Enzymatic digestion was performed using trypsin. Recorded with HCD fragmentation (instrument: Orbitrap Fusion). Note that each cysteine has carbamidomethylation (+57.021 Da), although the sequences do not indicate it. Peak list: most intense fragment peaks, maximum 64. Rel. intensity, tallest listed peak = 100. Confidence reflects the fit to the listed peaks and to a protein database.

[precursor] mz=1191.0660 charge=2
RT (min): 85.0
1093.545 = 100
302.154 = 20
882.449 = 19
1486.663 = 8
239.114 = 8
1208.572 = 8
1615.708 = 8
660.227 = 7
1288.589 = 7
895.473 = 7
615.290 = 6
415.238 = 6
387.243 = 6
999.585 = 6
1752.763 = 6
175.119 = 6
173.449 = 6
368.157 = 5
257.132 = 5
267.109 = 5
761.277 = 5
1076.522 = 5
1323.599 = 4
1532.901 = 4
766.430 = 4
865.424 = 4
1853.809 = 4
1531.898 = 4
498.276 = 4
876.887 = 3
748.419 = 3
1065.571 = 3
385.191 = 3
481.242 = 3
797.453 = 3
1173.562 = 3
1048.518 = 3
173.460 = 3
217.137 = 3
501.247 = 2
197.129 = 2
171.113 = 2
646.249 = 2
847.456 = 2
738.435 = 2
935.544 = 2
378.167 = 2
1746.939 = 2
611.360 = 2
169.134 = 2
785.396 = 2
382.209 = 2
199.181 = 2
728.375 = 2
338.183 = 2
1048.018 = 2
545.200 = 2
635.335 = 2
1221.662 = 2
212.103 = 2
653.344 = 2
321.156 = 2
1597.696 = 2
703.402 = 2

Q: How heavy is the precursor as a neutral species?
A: 2380.117 Da, where the mass equals 2 times (m/z − 1.00728).

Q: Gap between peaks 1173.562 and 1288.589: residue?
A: gap=115.027; residue=aspartate (D); residue mass=115.027

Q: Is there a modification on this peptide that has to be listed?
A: No modification to report.

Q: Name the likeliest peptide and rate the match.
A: IGMILTHEYDDPNPGINYYR [99%]

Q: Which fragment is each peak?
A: 171.11: b2; 175.12: y1; 212.10: int(PN); 239.11: int(TH); 267.11: int(HE); 302.15: b3; 321.16: y2-NH3; 338.18: y2; 368.16: int(THE); 382.21: int(NPGI); 387.24: a4; 415.24: b4; 481.24: int(LTHE); 501.25: y3; 545.20: int(HEYD); 611.36: b6-H2O; 615.29: y4; 728.38: y5; 738.44: a7; 748.42: b7-H2O; 766.43: b7; 785.40: y6; 865.42: y7-NH3; 876.89: y14²⁺; 882.45: y7; 895.47: b8; 1076.52: y9-NH3; 1093.55: y9; 1173.56: b10; 1208.57: y10; 1288.59: b11; 1323.60: y11; 1486.66: y12; 1597.70: y13-H2O; 1615.71: y13; 1752.76: y14; 1853.81: y15

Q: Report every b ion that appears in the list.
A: b2, b3, b4, b7, b8, b10 and b11.